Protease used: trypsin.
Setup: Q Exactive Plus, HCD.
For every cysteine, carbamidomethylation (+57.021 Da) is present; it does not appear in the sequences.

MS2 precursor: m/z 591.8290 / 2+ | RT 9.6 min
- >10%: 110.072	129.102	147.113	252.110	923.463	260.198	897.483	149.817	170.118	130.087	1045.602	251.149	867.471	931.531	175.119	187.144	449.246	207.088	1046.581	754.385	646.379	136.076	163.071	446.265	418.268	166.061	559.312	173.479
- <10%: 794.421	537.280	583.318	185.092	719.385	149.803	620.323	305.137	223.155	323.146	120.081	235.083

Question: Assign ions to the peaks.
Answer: H immonium (110.07), y1-18 (129.10), y1 (147.11), b2 (252.11), b8 (923.46), y2 (260.20), y1-17 (130.09), y9 (1045.60), y6 (646.38), y4 (446.27), b7 (794.42), b4 (537.28), prec-17(2+) (583.32), b6-18 (719.39), b5-18 (620.32), b3-18 (305.14), b3 (323.15), b2-17 (235.08)

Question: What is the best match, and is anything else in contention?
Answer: HNAK[+86.0368]TVGEIK
Reliability: 90%

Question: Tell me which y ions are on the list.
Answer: y1, y2, y4, y6 and y9.

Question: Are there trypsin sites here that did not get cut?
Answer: It has none.